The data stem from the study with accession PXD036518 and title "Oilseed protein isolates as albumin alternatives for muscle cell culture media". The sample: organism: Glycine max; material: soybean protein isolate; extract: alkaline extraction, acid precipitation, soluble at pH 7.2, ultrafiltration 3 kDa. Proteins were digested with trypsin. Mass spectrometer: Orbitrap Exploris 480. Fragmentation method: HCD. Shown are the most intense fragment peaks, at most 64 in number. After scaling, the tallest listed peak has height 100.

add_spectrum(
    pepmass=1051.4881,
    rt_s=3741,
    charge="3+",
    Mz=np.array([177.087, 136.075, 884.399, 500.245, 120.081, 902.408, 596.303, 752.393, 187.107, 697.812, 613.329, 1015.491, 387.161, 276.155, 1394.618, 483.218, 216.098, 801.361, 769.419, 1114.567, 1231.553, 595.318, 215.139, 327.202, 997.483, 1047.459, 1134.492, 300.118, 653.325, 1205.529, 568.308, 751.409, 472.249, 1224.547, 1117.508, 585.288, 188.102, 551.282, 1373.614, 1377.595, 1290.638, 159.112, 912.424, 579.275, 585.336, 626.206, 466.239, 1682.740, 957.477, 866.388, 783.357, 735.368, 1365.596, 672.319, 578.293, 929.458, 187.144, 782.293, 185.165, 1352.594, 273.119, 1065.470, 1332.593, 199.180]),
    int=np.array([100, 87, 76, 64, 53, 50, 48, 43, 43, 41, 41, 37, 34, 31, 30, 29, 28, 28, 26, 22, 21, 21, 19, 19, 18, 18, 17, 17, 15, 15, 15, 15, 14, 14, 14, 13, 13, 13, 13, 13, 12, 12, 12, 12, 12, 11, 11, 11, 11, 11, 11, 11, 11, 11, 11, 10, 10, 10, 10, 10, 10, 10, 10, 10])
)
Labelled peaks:
ion	m/z
y2	177.087
y3	276.155
y12	1290.638
b2	216.098
b3	273.119
b4	387.161
b5	500.245
b6	613.329
b8	769.419
b9	929.458
b11	1117.508
b12	1231.553
b13	1394.618
b5-NH3	483.218
b6-H2O	595.318
b6-NH3	596.303
b7-NH3	653.325
b8-H2O	751.409
b8-NH3	752.393
b9-NH3	912.424
b13-NH3	1377.595
b16-NH3	1682.740
b25-H2O^2	1373.614
a2	188.102
a5	472.249
a6	585.336
int(VS-CO)	159.112
int(VS)	187.107
int(TL-CO)	187.144
int(TL)	215.139
int(PTK)	327.202
int(PTKEE)	585.288
int(PTKEES)	672.319
immonium F	120.081
immonium Y	136.075
Putative IDs:
#1 NTGNLLGVC(cam)GMNYFASYPTKEESETLVSA | 90%
Monoisotopic mass: 3151.4478 Da; Backbone bonds with an ion: 13 of 28; Termini: one end was not made by the enzyme; Order not shown by the fragments: N1-T2, G7-V8, G10-M11, F14-Y17, P18-L26, S28-A29